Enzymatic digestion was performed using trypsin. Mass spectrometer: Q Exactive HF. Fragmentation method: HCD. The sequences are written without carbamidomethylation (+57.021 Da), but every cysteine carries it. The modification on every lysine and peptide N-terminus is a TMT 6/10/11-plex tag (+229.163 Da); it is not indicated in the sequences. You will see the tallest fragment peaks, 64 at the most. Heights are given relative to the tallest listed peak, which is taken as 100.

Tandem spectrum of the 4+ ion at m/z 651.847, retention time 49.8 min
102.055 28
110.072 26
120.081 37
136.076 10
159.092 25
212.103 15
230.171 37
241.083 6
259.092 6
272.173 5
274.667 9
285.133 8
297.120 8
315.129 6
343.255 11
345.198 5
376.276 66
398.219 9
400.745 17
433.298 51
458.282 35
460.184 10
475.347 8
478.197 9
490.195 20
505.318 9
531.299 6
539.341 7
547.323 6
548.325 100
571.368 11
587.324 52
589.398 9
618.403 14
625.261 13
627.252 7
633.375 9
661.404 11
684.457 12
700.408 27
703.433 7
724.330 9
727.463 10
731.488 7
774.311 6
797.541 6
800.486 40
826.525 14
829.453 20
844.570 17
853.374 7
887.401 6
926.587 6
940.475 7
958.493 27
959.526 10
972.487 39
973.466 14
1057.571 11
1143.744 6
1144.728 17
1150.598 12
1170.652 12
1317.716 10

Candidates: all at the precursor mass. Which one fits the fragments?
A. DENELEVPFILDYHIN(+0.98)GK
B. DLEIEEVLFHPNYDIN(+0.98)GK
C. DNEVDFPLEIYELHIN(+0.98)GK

It's B: DLEIEEVLFHPNYDIN(+0.98)GK. Matched ions (b and y): 7 for A, 16 for B and 8 for C.

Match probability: 99%
Interpreted peaks: 376.276 is y1+, 433.298 is y2+, 548.325 is y3+, 274.667 is y3++, 661.404 is y4+, 1150.598 is y8+, 345.198 is b1+, 458.282 is b2+, 587.324 is b3+, 700.408 is b4+, 829.453 is b5+, 958.493 is b6+, 1057.571 is b7+, 1170.652 is b8+, 1317.716 is b9+, 972.487 is b14++, 531.299 is y3-NH3+, 212.103 is int PN, 241.083 is int EE-H2O, 259.092 is int EE, 285.133 is int FH, 398.219 is int LFH, 490.195 is int PNYD, 102.055 is imm. E, 110.072 is imm. H, 120.081 is imm. F, 136.076 is imm. Y, 230.171 is tag ion